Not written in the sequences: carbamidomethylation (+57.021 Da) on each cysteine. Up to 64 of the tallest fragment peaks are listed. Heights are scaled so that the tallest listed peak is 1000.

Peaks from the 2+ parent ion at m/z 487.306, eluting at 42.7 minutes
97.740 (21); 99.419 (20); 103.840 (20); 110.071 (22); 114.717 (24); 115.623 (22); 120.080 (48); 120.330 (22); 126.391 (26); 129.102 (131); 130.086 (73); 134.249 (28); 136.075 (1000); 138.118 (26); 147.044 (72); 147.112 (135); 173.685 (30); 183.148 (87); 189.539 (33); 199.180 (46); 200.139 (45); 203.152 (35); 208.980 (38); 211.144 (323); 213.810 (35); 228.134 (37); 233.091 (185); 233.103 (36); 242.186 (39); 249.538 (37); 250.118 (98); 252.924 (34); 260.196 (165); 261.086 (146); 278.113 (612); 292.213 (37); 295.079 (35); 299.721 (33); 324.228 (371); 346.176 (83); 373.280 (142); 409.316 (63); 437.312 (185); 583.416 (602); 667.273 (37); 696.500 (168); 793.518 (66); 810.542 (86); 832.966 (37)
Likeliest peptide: YNIPLILK
Probability correct: 99%
Modified residues: none
Elemental formula: C48H80N10O11
Theoretical neutral mass: 972.6008 Da
Share of listed intensity explained: 80%
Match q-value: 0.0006
Protein: Hypothetical lipoprotein (Fjoh_3523, A5FE34)
Taxon: Flavobacterium johnsoniae
Order not shown by the fragments: P4-L5
Marked peaks:
| m/z | ion |
|---|---|
| 136.075 | immonium Y |
| 278.113 | b2+ |
| 583.416 | y5+ |
| 324.228 | IPL internal |
| 211.144 | IP internal |
| 437.312 | IPLI internal |
| 696.500 | y6+ |
| 260.196 | y2+ |
| 261.086 | b2-NH3+ |
| 373.280 | y3+ |
| 147.112 | y1+ |
| 129.102 | y1-H2O+ |
| 250.118 | a2+ |
| 183.148 | IP-CO internal |
| 810.542 | y7+ |
| 130.086 | y1-NH3+ |
| 793.518 | y7-NH3+ |
| 200.139 | NI-CO internal |
| 242.186 | y2-H2O+ |
| 228.134 | NI internal |
| 292.213 | y5++ |

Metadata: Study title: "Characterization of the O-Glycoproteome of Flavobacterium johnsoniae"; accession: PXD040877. The sample was obtained from Flavobacterium johnsoniae UW101. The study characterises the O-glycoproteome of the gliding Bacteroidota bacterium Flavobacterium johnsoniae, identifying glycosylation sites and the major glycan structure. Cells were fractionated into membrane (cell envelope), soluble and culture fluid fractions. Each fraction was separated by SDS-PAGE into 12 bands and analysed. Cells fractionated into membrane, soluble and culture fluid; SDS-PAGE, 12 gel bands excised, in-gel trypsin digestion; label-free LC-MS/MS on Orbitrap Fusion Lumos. The digest was prepared with trypsin. These spectra were measured on Orbitrap Fusion Lumos.